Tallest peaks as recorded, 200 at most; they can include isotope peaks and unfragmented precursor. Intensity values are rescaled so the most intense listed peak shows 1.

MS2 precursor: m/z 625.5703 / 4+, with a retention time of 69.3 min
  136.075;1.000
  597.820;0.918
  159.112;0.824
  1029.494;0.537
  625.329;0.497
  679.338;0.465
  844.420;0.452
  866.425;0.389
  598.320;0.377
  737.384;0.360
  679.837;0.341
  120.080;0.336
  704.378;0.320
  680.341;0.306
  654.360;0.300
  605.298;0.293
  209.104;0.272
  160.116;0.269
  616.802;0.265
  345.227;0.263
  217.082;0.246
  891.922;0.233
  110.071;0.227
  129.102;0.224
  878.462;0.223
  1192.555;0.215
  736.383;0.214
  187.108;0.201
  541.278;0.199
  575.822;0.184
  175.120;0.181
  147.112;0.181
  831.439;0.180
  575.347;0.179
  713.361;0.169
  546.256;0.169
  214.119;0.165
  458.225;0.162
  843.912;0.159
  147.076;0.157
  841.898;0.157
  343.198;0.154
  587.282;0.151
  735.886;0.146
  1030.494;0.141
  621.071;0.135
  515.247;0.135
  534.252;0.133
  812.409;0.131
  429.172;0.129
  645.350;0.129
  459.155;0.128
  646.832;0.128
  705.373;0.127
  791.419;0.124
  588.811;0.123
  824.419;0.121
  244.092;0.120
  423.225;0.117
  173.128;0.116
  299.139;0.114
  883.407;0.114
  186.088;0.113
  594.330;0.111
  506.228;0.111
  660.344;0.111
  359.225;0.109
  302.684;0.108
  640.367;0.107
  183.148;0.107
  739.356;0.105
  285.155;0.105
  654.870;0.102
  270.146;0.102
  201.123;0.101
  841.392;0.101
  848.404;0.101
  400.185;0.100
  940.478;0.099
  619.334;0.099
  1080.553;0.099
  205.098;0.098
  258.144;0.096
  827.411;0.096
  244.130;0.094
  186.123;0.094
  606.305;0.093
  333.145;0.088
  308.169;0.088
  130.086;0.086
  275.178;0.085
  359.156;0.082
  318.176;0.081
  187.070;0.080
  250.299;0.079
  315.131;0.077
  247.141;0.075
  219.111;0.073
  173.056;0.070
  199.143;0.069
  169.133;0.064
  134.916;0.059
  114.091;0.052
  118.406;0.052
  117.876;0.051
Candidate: HAVKPALTGFGDLYYEGKEFEK (confidence 99%)
Mods: none | Backbone bonds with an ion: 13 of 21 | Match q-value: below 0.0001 | Order taken from the database: H1-A2, K4-A6, G9-F10, G11-D12, G17-E19, F20-E21
Fragment ions:
  110.071 imm H
  120.080 imm F
  129.102 y1-H2O
  130.086 y1-NH3
  136.075 imm Y
  147.112 y1
  209.104 b2
  258.144 y2-H2O
  302.684 b6²⁺
  308.169 b3
  343.198 int ALTG
  359.225 b7²⁺
  423.225 y3
  515.247 y8²⁺
  534.252 y4-H2O
  588.811 b12-H2O²⁺
  597.820 b12²⁺
  598.320 b12²⁺ isotope
  621.071 precursor-H2O⁴⁺
  645.350 b13-H2O²⁺
  654.360 b13²⁺
  735.886 b14²⁺
  736.383 b14²⁺ isotope
  737.384 y6
  739.356 y12²⁺
  841.392 y14²⁺
  841.898 y14²⁺ isotope
  848.404 y7-H2O
  866.425 y7
  883.407 y15-NH3²⁺
  891.922 y15²⁺
  1029.494 y8
  1030.494 y8 isotope
  1192.555 y9

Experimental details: The sample material stems from Toxoplasma gondii ME49. Conditions of this sample: strain: ME49; extract: in-gel tryptic digest. Proteins were subjected to digestion with trypsin. Data acquired on Orbitrap Eclipse.